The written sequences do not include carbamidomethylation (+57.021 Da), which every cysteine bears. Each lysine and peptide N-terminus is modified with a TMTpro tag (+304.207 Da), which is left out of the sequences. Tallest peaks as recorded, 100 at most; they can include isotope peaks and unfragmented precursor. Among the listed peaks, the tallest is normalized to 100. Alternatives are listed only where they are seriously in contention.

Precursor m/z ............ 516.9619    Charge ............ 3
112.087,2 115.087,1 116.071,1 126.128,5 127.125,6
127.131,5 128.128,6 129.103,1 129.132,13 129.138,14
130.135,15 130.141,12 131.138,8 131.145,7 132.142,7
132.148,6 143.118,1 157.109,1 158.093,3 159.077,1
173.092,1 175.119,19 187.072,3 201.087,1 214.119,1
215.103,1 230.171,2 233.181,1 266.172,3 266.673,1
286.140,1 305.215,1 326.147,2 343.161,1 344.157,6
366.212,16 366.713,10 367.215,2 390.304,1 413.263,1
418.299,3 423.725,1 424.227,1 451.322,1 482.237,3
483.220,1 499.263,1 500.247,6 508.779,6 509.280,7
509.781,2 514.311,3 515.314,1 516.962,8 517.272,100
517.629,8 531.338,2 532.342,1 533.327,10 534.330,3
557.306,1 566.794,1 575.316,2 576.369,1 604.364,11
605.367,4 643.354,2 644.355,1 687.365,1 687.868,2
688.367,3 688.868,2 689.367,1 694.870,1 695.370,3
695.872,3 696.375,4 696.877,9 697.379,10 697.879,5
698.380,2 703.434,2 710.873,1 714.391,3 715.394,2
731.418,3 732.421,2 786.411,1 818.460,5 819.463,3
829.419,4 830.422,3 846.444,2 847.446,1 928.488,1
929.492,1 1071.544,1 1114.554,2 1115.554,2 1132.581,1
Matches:
  IDAVDAETVRR: 99%
Modified residues: only the fixed ones | Molecular formula: C59[13C]7H114N18[15N]2O22 | Precursor mass error: +3.0 ppm | Share of listed intensity explained: 59% | Cleavages seen: 7 of 10 | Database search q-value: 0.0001 | From protein: Mitochondrial-processing peptidase subunit beta (Pmpcb, Q9CXT8) | Taxon: Mus musculus
Fragment assignments:
y1	175.119
y6 2+	366.212
reporter	130.135
reporter	129.138
reporter	129.132
reporter	130.141
b3	604.364
b2	533.327
y6 2+ isotope	366.713
reporter	131.138
precursor 3+	516.962
y9 2+ isotope	509.280
reporter	132.142
reporter	131.145
y9 2+	508.779
reporter	127.125
reporter	132.148
reporter	128.128
reporter	127.131
b5	818.460
reporter	126.128
b3 isotope	605.367
y7-NH3	829.419
y4 2+	266.172
y6	731.418
internal DA	187.072
b2 isotope	534.330
y4-NH3	514.311
b1	418.299
b5 isotope	819.463
y1-NH3	158.093
y7-NH3 isotope	830.422
y6-NH3	714.391
y6 isotope	732.421
y9 2+ 2nd isotope	509.781
imm(R-NH3)	112.087
y5-NH3	643.354
y10-NH3 isotope	1115.554
y10-NH3	1114.554
y6-NH3 isotope	715.394
y6 2+ 2nd isotope	367.215
y4	531.338
y7	846.444
b4	703.434
tag ion	305.215
y4-NH3 isotope	515.314
internal DA-CO	159.077
y4 2+ isotope	266.673
y7 isotope	847.446
y5-NH3 isotope	644.355
internal AE-CO	173.092
y7 2+	423.725
a1	390.304
y3-NH3	413.263
internal AE	201.087
y7 2+ isotope	424.227
a3	576.369
y8-NH3	928.488
internal DAV	286.140
y4 isotope	532.342
y8-NH3 isotope	929.492
y1-H2O	157.109
internal VD	215.103

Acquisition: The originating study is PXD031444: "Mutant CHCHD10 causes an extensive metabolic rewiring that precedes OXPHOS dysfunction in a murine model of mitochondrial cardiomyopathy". Sample species: Mus musculus. Sample conditions: material: heart. Cleavage enzyme: trypsin. Instrument: Orbitrap Fusion Lumos (fragmentation by HCD).